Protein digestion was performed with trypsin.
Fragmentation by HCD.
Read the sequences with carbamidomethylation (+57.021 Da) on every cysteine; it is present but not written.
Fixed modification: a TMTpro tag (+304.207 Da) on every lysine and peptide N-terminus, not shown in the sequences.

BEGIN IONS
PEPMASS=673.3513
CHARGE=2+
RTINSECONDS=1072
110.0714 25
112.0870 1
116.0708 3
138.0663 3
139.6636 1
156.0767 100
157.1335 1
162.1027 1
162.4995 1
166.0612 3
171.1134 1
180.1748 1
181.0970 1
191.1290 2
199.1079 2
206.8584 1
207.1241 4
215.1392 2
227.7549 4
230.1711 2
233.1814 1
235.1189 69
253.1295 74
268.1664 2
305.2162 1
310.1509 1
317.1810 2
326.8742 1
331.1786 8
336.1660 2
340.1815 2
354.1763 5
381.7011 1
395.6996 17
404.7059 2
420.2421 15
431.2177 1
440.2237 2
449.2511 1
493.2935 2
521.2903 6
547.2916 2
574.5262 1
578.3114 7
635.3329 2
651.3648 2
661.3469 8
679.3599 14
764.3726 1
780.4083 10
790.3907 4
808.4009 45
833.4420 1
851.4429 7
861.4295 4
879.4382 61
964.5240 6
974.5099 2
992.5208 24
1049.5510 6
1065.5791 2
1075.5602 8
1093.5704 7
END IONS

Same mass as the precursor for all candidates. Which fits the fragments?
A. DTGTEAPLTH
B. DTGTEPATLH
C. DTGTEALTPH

C
Matched b and y ions per candidate: 7 for A, 6 for B and 11 for C.

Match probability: 99%
Peak labels: immonium H = 110.07; y(1)-H2O = 138.07; y(1) = 156.08; int. TP-CO = 171.11; int. TP-H2O = 181.10; int. TP = 199.11; int. LT = 215.14; y(2)-H2O = 235.12; y(2) = 253.13; tag ion = 305.22; y(3)-H2O = 336.17; y(3) = 354.18; b(1) = 420.24; y(4)-H2O = 449.25; a(2) = 493.29; b(2) = 521.29; b(3) = 578.31; a(4) = 651.36; b(4)-H2O = 661.35; b(4) = 679.36; a(5) = 780.41; b(5)-H2O = 790.39; b(5) = 808.40; a(6) = 851.44; b(6)-H2O = 861.43; b(6) = 879.44; a(7) = 964.52; b(7)-H2O = 974.51; b(7) = 992.52; a(8) = 1065.58; b(8)-H2O = 1075.56; b(8) = 1093.57